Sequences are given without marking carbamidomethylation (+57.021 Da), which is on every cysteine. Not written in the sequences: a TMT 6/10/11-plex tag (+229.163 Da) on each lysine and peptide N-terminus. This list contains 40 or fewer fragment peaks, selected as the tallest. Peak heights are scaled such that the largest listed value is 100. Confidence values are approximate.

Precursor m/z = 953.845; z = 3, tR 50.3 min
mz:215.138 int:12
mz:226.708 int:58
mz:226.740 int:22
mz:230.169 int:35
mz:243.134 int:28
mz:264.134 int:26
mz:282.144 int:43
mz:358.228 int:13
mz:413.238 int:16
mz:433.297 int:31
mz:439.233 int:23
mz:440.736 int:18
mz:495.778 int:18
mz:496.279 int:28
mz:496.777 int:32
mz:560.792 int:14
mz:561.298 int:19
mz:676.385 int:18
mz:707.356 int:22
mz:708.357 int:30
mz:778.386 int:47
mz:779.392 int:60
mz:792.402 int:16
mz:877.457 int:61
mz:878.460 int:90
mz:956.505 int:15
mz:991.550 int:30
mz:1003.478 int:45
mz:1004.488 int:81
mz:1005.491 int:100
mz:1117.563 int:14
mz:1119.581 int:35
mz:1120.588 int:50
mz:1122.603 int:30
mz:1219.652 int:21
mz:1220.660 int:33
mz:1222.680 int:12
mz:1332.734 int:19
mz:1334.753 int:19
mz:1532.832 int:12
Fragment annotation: b6 877.46 | b5 778.39 | y7 1003.48 | whole tag 230.17 | b8 1119.58 | y2 433.30 | b4 707.36 | y4 676.39 | int. AVIE 413.24 | b1 358.23
Top candidate: QYADAVIEVLPTTLIPDDNEGK (90%)
Modifications: only the fixed ones
Formula: C122[13C]8H209N27[15N]2O42
Calculated mass: 2858.5319 Da
Share of listed intensity explained: 25%
Cleavages seen: 8 of 21
Protein match: Phosphoribulokinase, chloroplastic (At1g32060, P25697)
Residues: 236-257
Precursor neutral mass: 2858.513 Da
Order not fixed by the main ion series: Y2-D4, I7-E8, V9-I15, P16-D18, N19-E20, G21-K22

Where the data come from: Origin (species): Arabidopsis thaliana. Experimental condition: material: whole seedlings. Peptides were produced with trypsin as the protease. The peptide ions were fragmented by HCD; the mass spectrometer was Q Exactive.